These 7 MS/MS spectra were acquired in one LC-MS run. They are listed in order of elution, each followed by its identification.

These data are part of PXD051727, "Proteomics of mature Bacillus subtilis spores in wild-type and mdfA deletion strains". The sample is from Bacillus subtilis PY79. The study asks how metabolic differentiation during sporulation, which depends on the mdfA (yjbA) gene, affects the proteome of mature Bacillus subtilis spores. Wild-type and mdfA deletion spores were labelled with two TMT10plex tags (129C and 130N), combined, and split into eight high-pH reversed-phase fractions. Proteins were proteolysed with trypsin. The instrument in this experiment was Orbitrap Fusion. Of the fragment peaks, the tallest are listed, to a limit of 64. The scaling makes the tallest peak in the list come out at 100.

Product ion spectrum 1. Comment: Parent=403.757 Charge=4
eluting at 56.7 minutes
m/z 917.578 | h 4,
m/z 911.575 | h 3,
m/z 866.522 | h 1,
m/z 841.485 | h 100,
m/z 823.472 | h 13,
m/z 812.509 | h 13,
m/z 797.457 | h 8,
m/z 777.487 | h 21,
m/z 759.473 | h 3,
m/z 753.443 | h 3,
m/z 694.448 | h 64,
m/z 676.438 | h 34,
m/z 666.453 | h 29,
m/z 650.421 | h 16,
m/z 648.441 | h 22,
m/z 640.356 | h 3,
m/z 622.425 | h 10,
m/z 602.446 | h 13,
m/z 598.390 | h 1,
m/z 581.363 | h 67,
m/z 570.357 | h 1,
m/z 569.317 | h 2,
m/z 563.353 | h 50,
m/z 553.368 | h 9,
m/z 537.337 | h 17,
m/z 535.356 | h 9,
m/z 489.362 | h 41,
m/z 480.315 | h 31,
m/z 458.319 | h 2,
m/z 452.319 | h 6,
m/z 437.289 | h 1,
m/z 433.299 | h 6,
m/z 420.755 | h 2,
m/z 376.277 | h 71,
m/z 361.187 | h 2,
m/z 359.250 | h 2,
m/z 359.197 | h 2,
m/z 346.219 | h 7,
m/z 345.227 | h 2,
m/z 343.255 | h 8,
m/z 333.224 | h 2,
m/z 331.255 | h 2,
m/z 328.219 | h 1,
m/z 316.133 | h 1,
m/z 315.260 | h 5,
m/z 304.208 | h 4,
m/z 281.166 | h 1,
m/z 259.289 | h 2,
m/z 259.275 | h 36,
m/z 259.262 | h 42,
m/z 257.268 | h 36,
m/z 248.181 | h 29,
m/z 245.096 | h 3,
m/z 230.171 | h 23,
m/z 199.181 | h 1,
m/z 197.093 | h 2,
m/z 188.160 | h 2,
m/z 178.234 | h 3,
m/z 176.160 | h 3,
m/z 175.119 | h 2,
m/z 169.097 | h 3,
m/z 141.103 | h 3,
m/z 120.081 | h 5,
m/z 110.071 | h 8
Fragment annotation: 110.071 Imm-H | 141.103 internal-PA-CO | 169.097 internal-PA | 230.171 intact tag | 245.096 internal-M[+15.9949]P | 315.260 a1 | 316.133 internal-M[+15.9949]PA | 343.255 b1 | 359.250 y1-NH3 | 376.277 y1 | 452.319 a2 | 480.315 b2 | 489.362 y2 | 553.368 a3 | 563.353 b3-H2O | 581.363 b3 | 602.446 y3 | 666.453 a4 | 676.438 b4-H2O | 694.448 b4 | 777.487 b5-CH4SO | 823.472 b5-H2O | 841.485 b5 | 917.578 y6
Proposed peptides:
1. [+229.1629]-IHTLM[+15.9949]PAIIK[+229.1629] at M+1 [very high, 99%]
Modified residues: a TMT 6/10/11-plex tag on the N-terminus, oxidation on M5 and a TMT 6/10/11-plex tag on K10

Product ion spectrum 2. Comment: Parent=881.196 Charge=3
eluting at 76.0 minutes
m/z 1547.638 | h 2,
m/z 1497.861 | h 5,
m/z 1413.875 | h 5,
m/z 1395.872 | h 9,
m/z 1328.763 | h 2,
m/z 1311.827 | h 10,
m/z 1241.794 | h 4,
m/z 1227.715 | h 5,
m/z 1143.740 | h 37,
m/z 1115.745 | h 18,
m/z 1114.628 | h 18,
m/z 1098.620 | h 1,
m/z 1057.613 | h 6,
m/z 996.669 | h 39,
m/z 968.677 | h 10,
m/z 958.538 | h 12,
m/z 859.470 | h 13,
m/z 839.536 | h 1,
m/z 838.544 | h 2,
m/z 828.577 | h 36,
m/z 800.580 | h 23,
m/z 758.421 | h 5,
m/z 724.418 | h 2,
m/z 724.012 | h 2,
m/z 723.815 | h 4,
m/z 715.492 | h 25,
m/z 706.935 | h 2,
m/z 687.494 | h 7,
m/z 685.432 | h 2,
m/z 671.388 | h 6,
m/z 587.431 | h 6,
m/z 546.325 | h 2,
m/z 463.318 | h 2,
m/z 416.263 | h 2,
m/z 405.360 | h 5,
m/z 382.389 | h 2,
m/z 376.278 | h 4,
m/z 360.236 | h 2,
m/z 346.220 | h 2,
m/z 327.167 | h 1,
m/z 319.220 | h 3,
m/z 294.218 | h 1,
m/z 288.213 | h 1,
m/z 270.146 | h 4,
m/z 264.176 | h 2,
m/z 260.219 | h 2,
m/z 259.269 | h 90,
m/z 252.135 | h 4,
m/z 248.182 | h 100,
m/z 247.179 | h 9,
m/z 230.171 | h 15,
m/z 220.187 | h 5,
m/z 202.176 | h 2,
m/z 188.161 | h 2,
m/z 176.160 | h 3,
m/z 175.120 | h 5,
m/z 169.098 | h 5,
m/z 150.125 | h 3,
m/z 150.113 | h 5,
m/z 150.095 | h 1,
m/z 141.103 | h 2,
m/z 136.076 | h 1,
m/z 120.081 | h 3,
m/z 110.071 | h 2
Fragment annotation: 120.081 Imm-F | 141.103 internal-PA-CO | 169.098 internal-PA | 175.120 y1 | 230.171 intact tag | 252.135 internal-PAT-H2O | 270.146 internal-PAT | 294.218 b1(2+) | 327.167 internal-PTGA | 416.263 y4 | 463.318 b4(2+) | 587.431 b1 | 671.388 y7 | 687.494 a2 | 706.935 b9(2+) | 715.492 b2 | 758.421 y8 | 800.580 a3 | 828.577 b3 | 859.470 y9 | 958.538 y10 | 968.677 a5 | 996.669 b5 | 1057.613 y11 | 1114.628 y12 | 1115.745 a6 | 1143.740 b6 | 1227.715 y13 | 1311.827 b8 | 1328.763 y14
Proposed peptides:
1. [+229.1629]-K[+229.1629]QIPAFPATIGVVTSPTGAAVR at M+2 [very high, 99%]
Modified residues: a TMT 6/10/11-plex tag on the N-terminus and a TMT 6/10/11-plex tag on K1

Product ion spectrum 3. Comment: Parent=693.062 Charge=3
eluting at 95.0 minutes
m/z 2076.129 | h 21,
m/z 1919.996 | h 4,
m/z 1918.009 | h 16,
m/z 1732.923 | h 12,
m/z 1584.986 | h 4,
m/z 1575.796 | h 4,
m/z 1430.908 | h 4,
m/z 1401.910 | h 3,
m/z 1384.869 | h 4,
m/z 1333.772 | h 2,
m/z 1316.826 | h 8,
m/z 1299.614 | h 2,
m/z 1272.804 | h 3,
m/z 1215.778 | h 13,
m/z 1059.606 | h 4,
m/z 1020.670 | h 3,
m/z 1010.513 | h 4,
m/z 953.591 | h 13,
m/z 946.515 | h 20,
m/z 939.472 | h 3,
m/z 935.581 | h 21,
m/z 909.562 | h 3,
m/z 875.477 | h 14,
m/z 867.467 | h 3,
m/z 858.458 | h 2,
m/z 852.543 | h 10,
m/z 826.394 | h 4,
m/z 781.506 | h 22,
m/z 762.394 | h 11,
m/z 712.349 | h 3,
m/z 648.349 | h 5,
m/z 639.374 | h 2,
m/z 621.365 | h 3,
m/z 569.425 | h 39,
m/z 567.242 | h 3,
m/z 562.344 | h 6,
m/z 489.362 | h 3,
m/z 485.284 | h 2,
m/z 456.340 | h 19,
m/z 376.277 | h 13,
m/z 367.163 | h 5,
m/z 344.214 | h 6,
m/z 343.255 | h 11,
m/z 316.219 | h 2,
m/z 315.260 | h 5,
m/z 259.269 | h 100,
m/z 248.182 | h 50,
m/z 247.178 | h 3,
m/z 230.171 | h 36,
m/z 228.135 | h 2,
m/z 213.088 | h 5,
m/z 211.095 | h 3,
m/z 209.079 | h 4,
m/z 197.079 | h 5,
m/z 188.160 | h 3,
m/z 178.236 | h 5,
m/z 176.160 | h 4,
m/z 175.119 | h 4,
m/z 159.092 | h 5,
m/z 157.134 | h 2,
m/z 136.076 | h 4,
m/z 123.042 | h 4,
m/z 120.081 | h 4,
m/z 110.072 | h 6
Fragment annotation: 136.076 Imm-Y | 175.119 y1 | 230.171 intact tag | 315.260 a1 | 343.255 b1 | 456.340 b2 | 485.284 y4-CH4SO | 569.425 b3 | 648.349 y11(2+) | 712.349 y5 | 762.394 y6-CH4SO | 781.506 b5 | 826.394 y6 | 852.543 b6 | 858.458 y15-H2O(2+) | 867.467 y15(2+) | 875.477 y7-CH4SO | 935.581 b7-H2O | 939.472 y7 | 946.515 y8-CH4SO | 953.591 b7 | 1010.513 y8 | 1059.606 y9-CH4SO
Proposed peptides:
1. [+229.1629]-IILPDATIALNYM[+15.9949]LNR at M+1 [very high, 99%]
Modified residues: a TMT 6/10/11-plex tag on the N-terminus and oxidation on M13

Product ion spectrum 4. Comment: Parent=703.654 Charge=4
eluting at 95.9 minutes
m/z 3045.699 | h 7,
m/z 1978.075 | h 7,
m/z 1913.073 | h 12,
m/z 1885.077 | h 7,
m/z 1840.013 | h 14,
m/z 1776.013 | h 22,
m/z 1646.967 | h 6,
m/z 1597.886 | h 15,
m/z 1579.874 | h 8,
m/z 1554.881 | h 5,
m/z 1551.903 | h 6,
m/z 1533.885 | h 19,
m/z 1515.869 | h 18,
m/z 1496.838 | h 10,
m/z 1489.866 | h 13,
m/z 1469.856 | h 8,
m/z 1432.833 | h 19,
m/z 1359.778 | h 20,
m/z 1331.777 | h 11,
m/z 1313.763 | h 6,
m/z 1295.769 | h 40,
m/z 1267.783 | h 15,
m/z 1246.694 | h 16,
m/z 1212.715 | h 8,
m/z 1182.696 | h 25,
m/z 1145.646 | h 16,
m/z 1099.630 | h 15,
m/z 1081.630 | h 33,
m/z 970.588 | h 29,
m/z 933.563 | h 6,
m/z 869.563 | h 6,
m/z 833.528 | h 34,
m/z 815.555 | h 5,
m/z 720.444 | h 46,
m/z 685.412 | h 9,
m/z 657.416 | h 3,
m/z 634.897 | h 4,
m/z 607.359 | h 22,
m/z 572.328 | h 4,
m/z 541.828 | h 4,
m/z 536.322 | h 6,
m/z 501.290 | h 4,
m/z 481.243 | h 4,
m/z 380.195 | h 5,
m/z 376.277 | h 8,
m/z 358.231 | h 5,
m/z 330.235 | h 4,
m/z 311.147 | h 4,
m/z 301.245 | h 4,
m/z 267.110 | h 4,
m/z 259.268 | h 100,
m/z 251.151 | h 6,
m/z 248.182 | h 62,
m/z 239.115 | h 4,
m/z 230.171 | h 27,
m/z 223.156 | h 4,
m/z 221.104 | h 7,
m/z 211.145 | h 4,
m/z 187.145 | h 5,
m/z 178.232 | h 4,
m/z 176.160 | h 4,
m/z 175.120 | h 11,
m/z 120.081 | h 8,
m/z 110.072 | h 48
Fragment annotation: 110.072 Imm-H | 120.081 Imm-F | 175.120 y1 | 221.104 internal-HT-H2O | 223.156 internal-IH-CO | 230.171 intact tag | 239.115 internal-HT | 251.151 internal-IH | 267.110 internal-EH | 330.235 a1 | 358.231 b1 | 380.195 internal-LEH | 481.243 internal-HTLE | 536.322 y4 | 607.359 y5 | 720.444 y6 | 833.528 y7 | 869.563 b4-CH4SO | 933.563 b4 | 970.588 y8 | 1081.630 y9-H2O | 1099.630 y9 | 1145.646 b6 | 1182.696 b7-CH4SO | 1212.715 y10 | 1246.694 b7 | 1313.763 y11 | 1331.777 a8 | 1359.778 b8 | 1432.833 b9-CH4SO | 1496.838 b9 | 1533.885 b10-CH4SO | 1579.874 b10-H2O | 1597.886 b10 | 1646.967 b11-CH4SO | 1776.013 b12-CH4SO | 1840.013 b12 | 1913.073 b13-CH4SO
Proposed peptides:
1. [+229.1629]-QAM[+15.9949]K[+229.1629]PDTIHTLEHLLAFTIR at M+2 [very high, 99%]
Modified residues: a TMT 6/10/11-plex tag on the N-terminus, oxidation on M3 and a TMT 6/10/11-plex tag on K4

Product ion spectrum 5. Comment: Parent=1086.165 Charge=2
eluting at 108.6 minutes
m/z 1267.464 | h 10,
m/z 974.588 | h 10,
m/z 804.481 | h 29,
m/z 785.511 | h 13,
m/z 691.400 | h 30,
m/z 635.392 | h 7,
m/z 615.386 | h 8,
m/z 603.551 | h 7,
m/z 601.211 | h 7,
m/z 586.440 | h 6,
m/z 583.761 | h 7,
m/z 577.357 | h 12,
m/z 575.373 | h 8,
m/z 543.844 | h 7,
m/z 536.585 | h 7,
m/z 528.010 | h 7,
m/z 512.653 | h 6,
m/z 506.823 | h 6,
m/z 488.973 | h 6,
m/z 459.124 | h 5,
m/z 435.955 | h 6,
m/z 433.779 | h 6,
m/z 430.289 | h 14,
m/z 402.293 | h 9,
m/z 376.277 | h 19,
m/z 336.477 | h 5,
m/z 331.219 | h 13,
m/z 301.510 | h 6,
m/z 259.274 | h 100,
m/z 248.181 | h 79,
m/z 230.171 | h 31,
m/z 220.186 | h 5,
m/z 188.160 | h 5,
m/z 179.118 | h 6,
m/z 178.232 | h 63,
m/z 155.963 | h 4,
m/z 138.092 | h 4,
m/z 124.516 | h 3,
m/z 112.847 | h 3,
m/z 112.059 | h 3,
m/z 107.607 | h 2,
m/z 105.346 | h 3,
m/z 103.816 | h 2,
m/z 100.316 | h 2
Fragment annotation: 230.171 intact tag | 331.219 b1 | 376.277 y1 | 402.293 a2 | 430.289 b2 | 575.373 y3 | 577.357 b3 | 691.400 b4 | 785.511 y5 | 804.481 b5 | 974.588 b7
Proposed peptides:
1. [+229.1629]-TVFNLLGPLSNPLQAK[+229.1629] at M+1 [high, 90%]
Modified residues: a TMT 6/10/11-plex tag on the N-terminus and a TMT 6/10/11-plex tag on K16

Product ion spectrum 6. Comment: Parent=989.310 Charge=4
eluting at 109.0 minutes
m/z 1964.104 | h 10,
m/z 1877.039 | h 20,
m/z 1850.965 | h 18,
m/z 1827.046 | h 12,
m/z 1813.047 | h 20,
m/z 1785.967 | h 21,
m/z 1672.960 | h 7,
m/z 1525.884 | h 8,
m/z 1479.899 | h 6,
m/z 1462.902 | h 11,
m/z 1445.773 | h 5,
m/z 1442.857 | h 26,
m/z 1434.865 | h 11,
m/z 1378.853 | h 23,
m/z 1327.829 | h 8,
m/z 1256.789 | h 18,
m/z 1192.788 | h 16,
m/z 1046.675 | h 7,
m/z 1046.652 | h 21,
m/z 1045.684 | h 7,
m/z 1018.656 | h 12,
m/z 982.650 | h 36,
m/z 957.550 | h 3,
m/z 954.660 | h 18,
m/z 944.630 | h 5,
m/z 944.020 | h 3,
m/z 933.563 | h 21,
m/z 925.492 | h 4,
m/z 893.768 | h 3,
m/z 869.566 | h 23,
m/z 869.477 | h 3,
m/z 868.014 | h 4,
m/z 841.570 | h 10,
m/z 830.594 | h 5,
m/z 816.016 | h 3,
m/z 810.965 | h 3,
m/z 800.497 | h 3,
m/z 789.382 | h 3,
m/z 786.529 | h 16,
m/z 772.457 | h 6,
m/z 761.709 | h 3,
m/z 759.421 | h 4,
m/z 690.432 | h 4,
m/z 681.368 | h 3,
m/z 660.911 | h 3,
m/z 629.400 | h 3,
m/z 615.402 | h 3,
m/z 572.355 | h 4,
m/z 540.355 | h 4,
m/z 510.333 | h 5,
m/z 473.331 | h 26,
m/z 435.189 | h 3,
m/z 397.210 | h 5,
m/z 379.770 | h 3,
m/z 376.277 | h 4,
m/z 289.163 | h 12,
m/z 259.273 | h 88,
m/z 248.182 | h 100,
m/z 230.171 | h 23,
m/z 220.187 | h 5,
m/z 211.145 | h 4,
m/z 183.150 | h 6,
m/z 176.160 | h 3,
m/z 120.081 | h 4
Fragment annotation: 120.081 Imm-F | 230.171 intact tag | 376.277 y1 | 397.210 internal-PLAD | 435.189 internal-ADTF | 473.331 y2 | 572.355 b6(2+) | 660.911 y7(2+) | 772.457 b10(2+) | 786.529 b3 | 810.965 y10(2+) | 830.594 y3 | 869.566 b4-CH4SO | 933.563 b4 | 944.630 y4 | 982.650 b5-CH4SO | 1018.656 a5 | 1045.684 y5 | 1046.652 b5 | 1192.788 b7-CH4SO | 1256.789 b7 | 1327.829 b8 | 1378.853 b9-CH4SO | 1434.865 y8 | 1442.857 b9 | 1445.773 b23-NH3(2+) | 1479.899 b10-CH4SO | 1525.884 b10-H2O | 1672.960 b11-H2O | 1813.047 b13-CH4SO | 1877.039 b13
Proposed peptides:
1. [+229.1629]-K[+229.1629]AQM[+15.9949]LPLADTFADIGATIADNFQTNK[+229.1629]PK[+229.1629] at M+2 [very high, 98%]
Modified residues: a TMT 6/10/11-plex tag on the N-terminus, a TMT 6/10/11-plex tag on K1, oxidation on M4, a TMT 6/10/11-plex tag on K26 and a TMT 6/10/11-plex tag on K28

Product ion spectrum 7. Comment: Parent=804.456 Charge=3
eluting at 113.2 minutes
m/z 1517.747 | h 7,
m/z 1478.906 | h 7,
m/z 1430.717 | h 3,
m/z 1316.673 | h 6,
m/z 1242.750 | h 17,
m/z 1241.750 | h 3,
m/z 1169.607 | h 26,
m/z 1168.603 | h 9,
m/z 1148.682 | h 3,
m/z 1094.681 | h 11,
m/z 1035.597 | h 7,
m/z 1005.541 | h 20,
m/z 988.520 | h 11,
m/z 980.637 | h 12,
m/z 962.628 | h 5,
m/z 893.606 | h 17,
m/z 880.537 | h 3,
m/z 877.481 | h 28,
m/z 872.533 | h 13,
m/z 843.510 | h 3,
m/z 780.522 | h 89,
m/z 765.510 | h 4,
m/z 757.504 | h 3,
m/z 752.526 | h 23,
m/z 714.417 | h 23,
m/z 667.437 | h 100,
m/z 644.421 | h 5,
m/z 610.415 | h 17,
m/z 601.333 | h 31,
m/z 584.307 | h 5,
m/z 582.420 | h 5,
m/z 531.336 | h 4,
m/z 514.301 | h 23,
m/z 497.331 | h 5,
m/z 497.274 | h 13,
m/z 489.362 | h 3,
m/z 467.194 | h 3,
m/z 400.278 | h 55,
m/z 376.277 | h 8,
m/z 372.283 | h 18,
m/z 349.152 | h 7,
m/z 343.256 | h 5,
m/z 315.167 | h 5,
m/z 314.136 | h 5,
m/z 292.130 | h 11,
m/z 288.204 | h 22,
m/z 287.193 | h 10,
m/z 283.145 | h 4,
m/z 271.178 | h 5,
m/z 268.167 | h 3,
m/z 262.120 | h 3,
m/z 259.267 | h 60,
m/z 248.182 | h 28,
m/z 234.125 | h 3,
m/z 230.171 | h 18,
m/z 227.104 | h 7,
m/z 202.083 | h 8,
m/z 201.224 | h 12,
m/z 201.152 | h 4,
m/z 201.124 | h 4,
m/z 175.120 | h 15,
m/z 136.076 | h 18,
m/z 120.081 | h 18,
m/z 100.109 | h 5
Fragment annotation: 120.081 Imm-F | 136.076 Imm-Y | 175.120 y1 | 201.124 internal-IS | 202.083 internal-SN | 227.104 internal-PE | 230.171 intact tag | 234.125 internal-NF-CO | 262.120 internal-NF | 268.167 internal-PLG | 271.178 y2-NH3 | 287.193 b1 | 288.204 y2 | 292.130 internal-YQ | 314.136 internal-SPE | 315.167 internal-ISN | 349.152 internal-SNF | 372.283 a2 | 400.278 b2 | 497.274 y4-NH3 | 497.331 b3 | 514.301 y4 | 582.420 a4 | 584.307 y5-NH3 | 601.333 y5 | 610.415 b4 | 667.437 b5 | 714.417 y6 | 752.526 a6 | 780.522 b6 | 877.481 y7 | 893.606 b7 | 962.628 b8-H2O | 980.637 b8 | 988.520 y8-NH3 | 1005.541 y8 | 1094.681 b9 | 1168.603 y9 | 1169.607 y9+i | 1241.750 b10 | 1242.750 b10+i
Proposed peptides:
1. [+229.1629]-GIPLGLISNFYQYISPELR at M+2 [very high, 99%]
Modified residues: a TMT 6/10/11-plex tag on the N-terminus